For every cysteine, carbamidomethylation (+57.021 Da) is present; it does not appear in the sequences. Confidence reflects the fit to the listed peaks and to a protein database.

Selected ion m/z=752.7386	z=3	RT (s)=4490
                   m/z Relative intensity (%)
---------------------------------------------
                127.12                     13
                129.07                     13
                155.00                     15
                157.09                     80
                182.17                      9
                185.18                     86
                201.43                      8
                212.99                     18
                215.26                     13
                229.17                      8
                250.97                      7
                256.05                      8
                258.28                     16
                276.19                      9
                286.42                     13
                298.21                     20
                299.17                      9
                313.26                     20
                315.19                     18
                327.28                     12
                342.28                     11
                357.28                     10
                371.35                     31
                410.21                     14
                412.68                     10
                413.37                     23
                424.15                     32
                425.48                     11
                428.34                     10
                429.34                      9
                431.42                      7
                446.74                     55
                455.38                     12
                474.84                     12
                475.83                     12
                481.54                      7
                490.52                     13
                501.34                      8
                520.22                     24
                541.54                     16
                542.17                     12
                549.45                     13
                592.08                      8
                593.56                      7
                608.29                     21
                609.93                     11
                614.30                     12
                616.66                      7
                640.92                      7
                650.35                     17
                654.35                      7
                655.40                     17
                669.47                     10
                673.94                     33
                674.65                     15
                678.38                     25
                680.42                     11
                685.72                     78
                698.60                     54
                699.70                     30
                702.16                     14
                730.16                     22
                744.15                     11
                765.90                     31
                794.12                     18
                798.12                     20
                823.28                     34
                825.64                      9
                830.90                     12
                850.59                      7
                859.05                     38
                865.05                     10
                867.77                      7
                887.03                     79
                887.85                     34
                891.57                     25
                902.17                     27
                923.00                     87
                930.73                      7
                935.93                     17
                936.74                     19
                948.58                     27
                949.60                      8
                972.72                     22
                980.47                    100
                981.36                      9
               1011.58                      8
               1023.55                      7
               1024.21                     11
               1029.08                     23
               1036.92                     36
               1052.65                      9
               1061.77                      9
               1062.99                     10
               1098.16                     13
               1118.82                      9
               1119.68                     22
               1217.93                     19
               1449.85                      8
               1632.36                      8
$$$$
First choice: ALIDAGADAIKVGIGPGSICTTR (confident, 99%)
Mods: only the fixed ones
Monoisotopic mass: 2255.1944 Da
Bond coverage: 15 of 22
Protein: Inosine-5'-monophosphate dehydrogenase (guaB, A0A1S1P243)
Location: 294-316
Measured neutral mass: 2255.194 Da
Order not fixed by the main ion series: A1-L2, I10-K11, P16-S18, I19-T21, T22-R23
Ion assignments: y2 at 276.19 | y5 at 650.35 | y8 at 891.57 | y9 at 948.58 | y9^2 at 474.84 | y10 at 1061.77 | y11 at 1118.82 | y12 at 1217.93 | y14^2 at 730.16 | y15^2 at 765.90 | y16^2 at 823.28 | y18^2 at 887.03 | y18^3 at 592.08 | y20^2 at 980.47 | y21^2 at 1036.92 | b2 at 185.18 | b3 at 298.21 | b4 at 413.37 | b6 at 541.54 | y2-H2O at 258.28 | y9-H2O at 930.73 | b15-H2O^2 at 674.65 | a2 or y1-H2O at 157.09 | b11^2 or y4-NH3 at 520.22 | y9 iso1 at 949.60

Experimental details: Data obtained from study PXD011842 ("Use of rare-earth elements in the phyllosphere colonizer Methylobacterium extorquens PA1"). Material from Methylorubrum extorquens PA1 was analysed. Cells lysed in 8 M urea by sonication, reduced with TCEP, alkylated with iodoacetamide, trypsin-digested, C18-desalted; nanoLC on a 50 cm EASY-Spray C18 column, Orbitrap Fusion DDA top-speed with HCD and ion-trap MS2. Recorded for this sample: strain: PA1; material: bacterial cells. The protein sample was treated with trypsin for digestion. Precursors were fragmented using HCD; instrument: Orbitrap Fusion. Fragment masses are of low resolution, good to about 0.5 m/z.